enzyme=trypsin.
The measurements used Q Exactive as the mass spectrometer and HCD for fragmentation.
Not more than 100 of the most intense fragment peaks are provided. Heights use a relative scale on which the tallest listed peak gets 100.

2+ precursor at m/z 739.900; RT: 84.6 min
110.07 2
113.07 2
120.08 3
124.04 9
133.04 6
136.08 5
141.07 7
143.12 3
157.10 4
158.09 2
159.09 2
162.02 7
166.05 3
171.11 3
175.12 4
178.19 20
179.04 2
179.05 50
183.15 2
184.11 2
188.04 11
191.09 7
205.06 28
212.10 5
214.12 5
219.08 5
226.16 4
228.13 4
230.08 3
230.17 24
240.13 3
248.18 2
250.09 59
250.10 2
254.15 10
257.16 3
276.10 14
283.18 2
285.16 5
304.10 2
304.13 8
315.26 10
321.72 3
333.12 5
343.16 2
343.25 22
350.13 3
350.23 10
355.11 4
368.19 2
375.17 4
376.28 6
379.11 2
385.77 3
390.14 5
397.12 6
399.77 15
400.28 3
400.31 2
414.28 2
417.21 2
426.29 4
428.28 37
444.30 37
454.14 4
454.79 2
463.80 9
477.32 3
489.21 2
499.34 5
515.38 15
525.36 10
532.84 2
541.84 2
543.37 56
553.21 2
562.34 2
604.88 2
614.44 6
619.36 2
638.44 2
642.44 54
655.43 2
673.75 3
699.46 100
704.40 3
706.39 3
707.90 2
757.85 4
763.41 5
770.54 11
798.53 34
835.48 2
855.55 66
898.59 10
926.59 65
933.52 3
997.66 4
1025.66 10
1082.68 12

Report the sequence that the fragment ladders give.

The precursor at m/z 739.900 with charge 2+ has a neutral mass of 1477.785 Da.

y series (read from the C-terminus; start 19.018, water plus a proton):
y1 179.05: +160.03 = C(+57.02)
y2 250.09: +71.04 = A
y3 397.12: +147.03 = M(+15.99)
y4 454.14: +57.02 = G
y5 553.21: +99.07 = V
Difference between MH+ and the last y ion: 925.58 = unidentified residues

b ions read from the N-terminal end; the starting point is a proton (1.007):
b1 343.25: +342.24 = L/I with the terminal +229.16
b2 444.30: +101.05 = T
b3 543.37: +99.07 = V
b4 642.44: +99.07 = V
b5 699.46: +57.02 = G
b6 798.53: +99.07 = V
b7 855.55: +57.02 = G
b8 926.59: +71.04 = A
b9 1025.66: +99.07 = V
b10 1082.68: +57.02 = G
Between the last b ion and the whole peptide (MH+ - H2O): 378.10 = unidentified residues

The spectrum is assigned to [TMT6plex]-ITVVGVGAVGM[Oxidation]AC[Carbamidomethyl], calculated mass 1477.784 Da. Note that the steps do not separate L from I.

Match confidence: high, 99%
Fragment matches:
179.05,y(1)+ +C[Carbamidomethyl]
250.09,y(2)+ +A
397.12,y(3)+ +M[Oxidation]
454.14,y(4)+ +G
553.21,y(5)+ +V
343.25,b(1)+ +[TMT6plex]-I
444.30,b(2)+ +T
543.37,b(3)+ +V
642.44,b(4)+ +V
699.46,b(5)+ +G
798.53,b(6)+ +V
855.55,b(7)+ +G
926.59,b(8)+ +A
1025.66,b(9)+ +V
1082.68,b(10)+ +G
333.12,y(3)-CH4SO+
379.11,y(3)-H2O+
390.14,y(4)-CH4SO+
489.21,y(5)-CH4SO+
426.29,b(2)-H2O+
525.36,b(3)-H2O+
315.26,a(1)+
515.38,a(3)+
614.44,a(4)+
770.54,a(6)+
898.59,a(8)+
997.66,a(9)+
707.90,parent-CH4SO++
143.12,int(AV-CO)
157.10,int(VG)
171.11,int(AV)
191.09,int(M[Oxidation]A-CO)
205.06,int(GM[Oxidation])
214.12,int(GVG)
219.08,int(M[Oxidation]A)
228.13,int(VGA)
276.10,int(GM[Oxidation]A)
285.16,int(GVGA)
304.13,int(VGM[Oxidation])
375.17,int(AVGM[Oxidation])
133.04,immonium C(cam)
230.17,intact tag